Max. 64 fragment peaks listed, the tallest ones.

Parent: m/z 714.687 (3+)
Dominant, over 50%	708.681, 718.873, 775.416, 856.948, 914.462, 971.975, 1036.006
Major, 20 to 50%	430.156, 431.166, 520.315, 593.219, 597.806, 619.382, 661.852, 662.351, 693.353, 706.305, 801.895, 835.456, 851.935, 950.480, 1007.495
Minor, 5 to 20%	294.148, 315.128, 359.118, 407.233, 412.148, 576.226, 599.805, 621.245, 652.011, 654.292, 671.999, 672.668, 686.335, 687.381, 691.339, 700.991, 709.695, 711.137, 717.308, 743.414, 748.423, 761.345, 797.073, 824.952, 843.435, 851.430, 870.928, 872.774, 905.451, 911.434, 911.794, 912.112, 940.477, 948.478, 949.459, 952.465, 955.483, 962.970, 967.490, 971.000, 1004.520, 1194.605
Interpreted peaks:
mz,ion
294.148,y2 +M[Oxidation]K
407.233,y3 +L
520.315,y4 +L
619.382,y5 +V
748.423,y6 +E
835.456,y7 +S
950.480,y8 +D
1194.605,y10 +PF
597.806,y10^2
661.852,y11^2 +K
718.873,y12^2 +N
775.416,y13^2 +L
856.948,y14^2 +Y
914.462,y15^2 +D
971.975,y16^2 +D
1007.495,y17^2 +A
671.999,y17^3
1036.006,y18^2 +G
315.128,b4
430.156,b5 +D
593.219,b6 +Y
706.305,b7 +L
654.292,b12^2
743.414,y13-CH4SO^2
824.952,y14-CH4SO^2
905.451,y15-H2O^2
962.970,y16-H2O^2
412.148,b5-H2O
693.353,parent-CH4SO^3
708.681,parent-H2O^3
359.118,int(GADD)
576.226,int(PFDSE)
662.351,y11^2+i
Candidate: AGADDYLNKPFDSEVLLM[Oxidation]K
Match confidence: 0.99
Molecular formula: C95H148N22O32S; Calculated monoisotopic mass: 2141.0351 Da; Matched intensity: 71%; Backbone bonds with an ion: 16 of 18; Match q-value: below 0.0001

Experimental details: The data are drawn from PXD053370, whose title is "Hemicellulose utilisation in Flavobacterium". The sample comes from Flavobacterium sp. F52. Sample details: strain: DSM2064 (UW101); material: whole cells; medium: minimal A medium with xyloglucan. Enzymatic digestion was performed using trypsin. The measurements were made on Orbitrap Fusion.